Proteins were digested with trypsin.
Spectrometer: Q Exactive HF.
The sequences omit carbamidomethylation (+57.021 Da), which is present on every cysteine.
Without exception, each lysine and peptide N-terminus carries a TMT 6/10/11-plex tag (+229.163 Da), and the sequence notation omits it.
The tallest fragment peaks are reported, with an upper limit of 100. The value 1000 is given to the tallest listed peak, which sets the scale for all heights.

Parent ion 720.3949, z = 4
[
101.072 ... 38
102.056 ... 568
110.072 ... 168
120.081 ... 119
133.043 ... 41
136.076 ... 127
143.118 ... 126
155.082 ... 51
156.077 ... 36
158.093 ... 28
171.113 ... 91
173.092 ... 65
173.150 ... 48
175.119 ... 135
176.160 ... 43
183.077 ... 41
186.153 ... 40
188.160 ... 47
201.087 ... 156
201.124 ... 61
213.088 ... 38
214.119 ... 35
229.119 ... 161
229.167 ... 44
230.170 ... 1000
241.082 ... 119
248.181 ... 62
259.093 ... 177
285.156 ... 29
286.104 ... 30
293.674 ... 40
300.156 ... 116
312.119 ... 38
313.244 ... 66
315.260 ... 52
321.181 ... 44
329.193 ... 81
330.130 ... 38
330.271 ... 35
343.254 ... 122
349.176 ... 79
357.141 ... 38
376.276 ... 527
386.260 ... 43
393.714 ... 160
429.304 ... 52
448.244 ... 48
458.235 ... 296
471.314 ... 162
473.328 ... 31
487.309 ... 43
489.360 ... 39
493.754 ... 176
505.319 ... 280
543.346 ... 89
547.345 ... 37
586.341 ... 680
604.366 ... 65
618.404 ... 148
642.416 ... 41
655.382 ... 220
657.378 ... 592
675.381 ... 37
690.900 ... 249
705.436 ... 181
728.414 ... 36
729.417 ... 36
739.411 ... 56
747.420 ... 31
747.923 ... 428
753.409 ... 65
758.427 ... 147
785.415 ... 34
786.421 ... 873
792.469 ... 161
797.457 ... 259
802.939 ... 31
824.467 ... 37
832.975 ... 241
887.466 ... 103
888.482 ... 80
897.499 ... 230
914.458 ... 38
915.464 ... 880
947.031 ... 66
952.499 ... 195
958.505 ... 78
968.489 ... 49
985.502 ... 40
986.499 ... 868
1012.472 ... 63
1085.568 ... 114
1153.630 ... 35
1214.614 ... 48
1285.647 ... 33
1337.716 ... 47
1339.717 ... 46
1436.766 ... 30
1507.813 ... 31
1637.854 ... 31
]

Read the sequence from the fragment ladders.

With a charge of 4+, the precursor at m/z 720.3949 amounts to 2877.550 Da as a neutral molecule.

The y ions, taken from the C-terminus, build up from water plus a proton (19.018):
y1 376.276: +357.258 = K(+229.16)
y2 505.319: +129.043 = E
y3 618.404: +113.085 = L/I
y4 705.436: +87.032 = S
y5 792.469: +87.033 = S
y6 952.499: +160.030 = C(+57.02)
Step from the last y ion to MH+: 1926.06 = an unread stretch

Stepping through the b ions from the N-terminus, beginning from a proton (1.007):
b1 343.254: +342.247 = L/I with the terminal +229.16
b2 471.314: +128.060 = Q
b3 586.341: +115.027 = D
b4 657.378: +71.037 = A
b5 786.421: +129.043 = E
b6 915.464: +129.043 = E
b7 986.499: +71.035 = A
b8 1085.568: +99.069 = V
b9 1214.614: +129.046 = E
b10 1285.647: +71.033 = A

From b 1285.647, y 952.499 and the neutral mass: 641.42 = an unread stretch

Result: LQDAEEAVEA<gap 641.42>CSSLEK, incomplete where a mass is shown. L = Leu or Ile.

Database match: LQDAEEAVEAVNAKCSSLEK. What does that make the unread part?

VNAK[+229.1629] accounts for the 641.42 gap (calc. 641.406).
Whole peptide: calculated 2877.536 Da, measured 2877.550.

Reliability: very strong, 99%
Marked peaks: imm. Q (101.072) | imm. E (102.056) | imm. C(cam) (133.043) | int. AV-CO (143.118) | int. AV (171.113) | int. AE-CO (173.092) | int. AE-H2O (183.077) | int. AE (201.087) | int. SL (201.124) | int. VN (214.119) | int. VE (229.119) | intact tag (230.170) | int. EE-H2O (241.082) | int. EE (259.093) | int. AVN (285.156) | int. EAV (300.156) | int. AEE-H2O (312.119) | a1 (315.260) | int. AEE (330.130) | b1 (343.254) | y1 (376.276) | int. AK (429.304) | b2 (471.314) | y2-H2O (487.309) | y2 (505.319) | int. NAK (543.346) | b3 (586.341) | y3 (618.404) | int. VNAK (642.416) | y7++ (655.382) | b4 (657.378) | y8++ (690.900) | y4 (705.436) | y9-NH3++ (739.411) | y9++ (747.923) | a5 (758.427) | b5 (786.421) | y5 (792.469) | y10++ (797.457) | y11-NH3++ (824.467) | y11++ (832.975) | a6 (887.466) | y12++ (897.499) | b6 (915.464) | y13++ (947.031) | y6 (952.499) | a7 (958.505) | b7-H2O (968.489) | b7 (986.499) | b8 (1085.568) | b9 (1214.614) | b10 (1285.647)